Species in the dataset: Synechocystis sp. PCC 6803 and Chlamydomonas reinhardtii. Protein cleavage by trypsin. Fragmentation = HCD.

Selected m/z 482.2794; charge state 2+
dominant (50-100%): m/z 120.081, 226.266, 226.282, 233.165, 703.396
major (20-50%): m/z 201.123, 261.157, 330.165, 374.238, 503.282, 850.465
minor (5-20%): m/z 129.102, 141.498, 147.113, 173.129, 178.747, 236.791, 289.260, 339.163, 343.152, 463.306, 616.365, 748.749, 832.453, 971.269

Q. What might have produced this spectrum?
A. LFSLELNK, probability 99%

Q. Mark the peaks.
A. 147.11 (y1) | 374.24 (y3) | 503.28 (y4) | 616.37 (y5) | 850.47 (y7) | 261.16 (b2) | 703.40 (b6) | 129.10 (y1-H2O) | 832.45 (y7-H2O) | 233.17 (a2) | 173.13 (int. SL-CO) | 201.12 (int. SL) | 330.17 (int. SLE) | 120.08 (imm F)

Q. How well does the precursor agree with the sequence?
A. Computed m/z 482.2791, giving +0.6 ppm error.

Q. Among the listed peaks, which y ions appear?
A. y1, y3, y4, y5 and y7.

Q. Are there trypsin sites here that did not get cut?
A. None present.

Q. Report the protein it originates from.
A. Magnesium-protoporphyrin IX monomethyl ester [oxidative] cyclase 2, chloroplastic (CTH1, Q9AR22, Chlamydomonas reinhardtii), residues 79 to 86 (shared; other genes: 1).